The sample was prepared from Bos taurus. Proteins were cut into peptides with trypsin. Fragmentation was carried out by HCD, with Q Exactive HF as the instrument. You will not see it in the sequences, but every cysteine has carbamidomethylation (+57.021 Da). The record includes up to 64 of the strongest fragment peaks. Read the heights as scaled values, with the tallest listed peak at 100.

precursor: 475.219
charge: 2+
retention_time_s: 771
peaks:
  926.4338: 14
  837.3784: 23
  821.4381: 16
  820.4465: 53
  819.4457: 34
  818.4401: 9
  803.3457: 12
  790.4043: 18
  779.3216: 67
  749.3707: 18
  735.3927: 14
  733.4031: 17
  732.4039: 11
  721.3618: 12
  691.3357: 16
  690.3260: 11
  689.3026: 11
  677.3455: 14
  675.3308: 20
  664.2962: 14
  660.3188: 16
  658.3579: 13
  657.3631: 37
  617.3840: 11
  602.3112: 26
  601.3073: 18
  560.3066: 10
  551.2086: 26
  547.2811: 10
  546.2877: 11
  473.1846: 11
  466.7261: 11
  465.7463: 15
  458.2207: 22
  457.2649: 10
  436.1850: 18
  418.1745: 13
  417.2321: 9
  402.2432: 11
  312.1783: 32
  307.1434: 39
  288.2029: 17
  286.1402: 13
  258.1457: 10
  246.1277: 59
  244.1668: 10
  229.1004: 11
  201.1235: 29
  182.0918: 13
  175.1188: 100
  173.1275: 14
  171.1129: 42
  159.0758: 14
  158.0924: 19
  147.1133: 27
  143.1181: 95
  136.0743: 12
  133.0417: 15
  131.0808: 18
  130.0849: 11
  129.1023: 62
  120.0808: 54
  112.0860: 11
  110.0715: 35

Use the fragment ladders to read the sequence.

Neutral mass 948.423 Da (precursor m/z 475.219, 2+).

Reading from the C-terminal end, the y series starts at water plus a proton (19.018):
y1 147.1133: +128.0955 = K
y2 307.1434: +160.0301 = C(+57.02)
y3 436.1850: +129.0416 = E
y4 551.2086: +115.0236 = D
y5 664.2962: +113.0876 = L/I
y6 779.3216: +115.0254 = D
Remaining mass between the last y ion and MH+: 170.11 = possibly A + V, or G + L/I

b ladder, read from the N-terminal end, beginning with a proton (1.007):
b2 171.1129: +170.1056 = possibly A + V, or G + L/I
b3 286.1402: +115.0273 = D

These singly charged ions give only part of the sequence: {170.1056}DLDECK. Leu and Ile weigh the same, so both are written L.

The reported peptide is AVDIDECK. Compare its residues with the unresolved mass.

- AV: calculated 170.106, observed 170.1056
Calculated mass 948.422 Da; observed 948.423 Da.

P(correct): 0.99
Fragment annotation:
- 129.1023: y1-H2O
- 130.0849: y1-NH3
- 133.0417: imm C(cam)
- 143.1181: a2
- 147.1133: y1
- 171.1129: b2
- 258.1457: a3
- 286.1402: b3
- 307.1434: y2
- 418.1745: y3-H2O
- 436.1850: y3
- 473.1846: DIDE internal
- 551.2086: y4
- 664.2962: y5
- 779.3216: y6